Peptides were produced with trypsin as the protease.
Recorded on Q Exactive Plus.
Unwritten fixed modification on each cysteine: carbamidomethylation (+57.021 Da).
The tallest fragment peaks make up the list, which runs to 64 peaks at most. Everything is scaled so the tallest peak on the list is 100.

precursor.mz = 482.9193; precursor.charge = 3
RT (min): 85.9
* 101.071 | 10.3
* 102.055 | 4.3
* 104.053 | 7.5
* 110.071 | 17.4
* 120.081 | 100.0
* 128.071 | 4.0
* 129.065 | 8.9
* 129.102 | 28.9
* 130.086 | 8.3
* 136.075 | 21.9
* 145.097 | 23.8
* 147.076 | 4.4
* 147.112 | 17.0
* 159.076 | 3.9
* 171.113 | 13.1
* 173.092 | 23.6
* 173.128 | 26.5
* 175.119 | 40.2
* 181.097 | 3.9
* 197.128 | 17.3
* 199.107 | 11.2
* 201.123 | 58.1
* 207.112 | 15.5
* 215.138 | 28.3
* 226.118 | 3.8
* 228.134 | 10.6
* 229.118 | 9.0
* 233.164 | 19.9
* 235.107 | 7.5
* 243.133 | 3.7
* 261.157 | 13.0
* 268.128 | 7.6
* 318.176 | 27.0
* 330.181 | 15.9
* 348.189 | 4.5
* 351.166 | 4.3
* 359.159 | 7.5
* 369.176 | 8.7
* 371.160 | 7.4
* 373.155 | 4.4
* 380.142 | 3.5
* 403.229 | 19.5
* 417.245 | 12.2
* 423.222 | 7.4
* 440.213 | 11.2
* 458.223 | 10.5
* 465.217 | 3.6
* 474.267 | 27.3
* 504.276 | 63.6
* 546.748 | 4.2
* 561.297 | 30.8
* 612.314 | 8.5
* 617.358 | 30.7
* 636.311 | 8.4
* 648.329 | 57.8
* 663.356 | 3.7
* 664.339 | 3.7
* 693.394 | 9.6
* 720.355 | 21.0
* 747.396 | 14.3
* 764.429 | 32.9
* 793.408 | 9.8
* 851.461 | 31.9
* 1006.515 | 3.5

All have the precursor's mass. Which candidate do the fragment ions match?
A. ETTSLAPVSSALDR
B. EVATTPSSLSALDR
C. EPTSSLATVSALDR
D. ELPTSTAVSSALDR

(D)
b and y ions matched to peaks: 6 for A, 5 for B, 4 for C and 8 for D.

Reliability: 99%
Marked peaks: y6 (648.33), y1 (175.12), y5 (561.30), a2 (215.14), y4 (474.27), y3 (403.23), y7 (747.40), int. PTSTA (458.22), b4-H2O (423.22), a1 (102.06), b2 (243.13), y10 (1006.52)